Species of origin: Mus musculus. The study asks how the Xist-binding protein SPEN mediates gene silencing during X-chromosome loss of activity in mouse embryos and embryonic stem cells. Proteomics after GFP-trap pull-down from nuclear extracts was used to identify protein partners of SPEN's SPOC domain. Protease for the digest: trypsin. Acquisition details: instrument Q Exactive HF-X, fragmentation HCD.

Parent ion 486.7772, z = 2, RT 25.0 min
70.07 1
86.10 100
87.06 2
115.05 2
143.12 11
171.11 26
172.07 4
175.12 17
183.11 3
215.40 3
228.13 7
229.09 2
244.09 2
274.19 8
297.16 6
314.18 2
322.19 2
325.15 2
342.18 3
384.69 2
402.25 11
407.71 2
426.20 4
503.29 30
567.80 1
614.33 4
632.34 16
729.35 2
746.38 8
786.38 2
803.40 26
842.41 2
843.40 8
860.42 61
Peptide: NLLETNLR
Match confidence: probable, 90%
Next best: LLNEAGSLR, unlikely, 10%
The fragments do not clearly separate these candidates.
Monoisotopic mass: 971.5400 Da
Error: -0.2 ppm
Matched intensity: 49%
Protein: Dynein, axonemal, heavy chain 14 (Dnah14, A0A571BGC3)
Organism: Mus musculus
Neutral mass: 971.540 Da
Order not shown by the fragments: N1-L2, N6-L7
Fragment matches under the best match:
70.07 1 unassigned
86.10 100 L/I immonium
87.06 2 a1
115.05 2 unassigned
143.12 11 unassigned
171.11 26 unassigned
172.07 4 unassigned
175.12 17 y1
183.11 3 unassigned
215.40 3 unassigned
228.13 7 b2
229.09 2 unassigned
244.09 2 unassigned
274.19 8 unassigned
297.16 6 unassigned
314.18 2 unassigned
322.19 2 unassigned
325.15 2 unassigned
342.18 3 unassigned
384.69 2 unassigned
402.25 11 y3
407.71 2 unassigned
426.20 4 unassigned
503.29 30 y4
567.80 1 unassigned
614.33 4 y5-H2O
632.34 16 y5
729.35 2 unassigned
746.38 8 unassigned
786.38 2 unassigned
803.40 26 unassigned
842.41 2 unassigned
843.40 8 unassigned
860.42 61 unassigned